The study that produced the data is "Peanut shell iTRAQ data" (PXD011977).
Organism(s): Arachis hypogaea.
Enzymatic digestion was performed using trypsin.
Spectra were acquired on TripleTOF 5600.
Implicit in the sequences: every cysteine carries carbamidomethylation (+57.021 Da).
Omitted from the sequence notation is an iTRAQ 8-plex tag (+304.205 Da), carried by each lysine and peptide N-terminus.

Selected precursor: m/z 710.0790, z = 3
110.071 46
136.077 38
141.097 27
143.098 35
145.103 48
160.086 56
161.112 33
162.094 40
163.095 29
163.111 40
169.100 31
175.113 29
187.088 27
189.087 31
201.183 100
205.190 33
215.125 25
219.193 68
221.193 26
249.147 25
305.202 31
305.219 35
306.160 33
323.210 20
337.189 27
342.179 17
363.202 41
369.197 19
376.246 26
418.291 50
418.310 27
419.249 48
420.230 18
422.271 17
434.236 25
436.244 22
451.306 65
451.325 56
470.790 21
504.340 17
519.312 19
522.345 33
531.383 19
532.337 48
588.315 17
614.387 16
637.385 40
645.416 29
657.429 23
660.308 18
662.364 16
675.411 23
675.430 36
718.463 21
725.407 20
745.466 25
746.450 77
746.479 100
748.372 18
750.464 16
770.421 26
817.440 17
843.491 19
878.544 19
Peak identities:
451.325 y1
637.385 y3
750.464 y4
418.291 b1
531.383 b2
675.430 b4
746.479 b5
657.429 b4-H2O
Best hit: LLSGAPPPAAAGALDAK
Match probability: 90%
Mods: only the fixed ones; Monoisotopic mass: 2127.2513 Da; Precursor mass error: -17.0 ppm; Explained intensity: 16%; Bonds covered: 7 of 16; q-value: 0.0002; Observed mass: 2127.215 Da; Residues the ladder does not order: S3-G4, P6-A13, D15-A16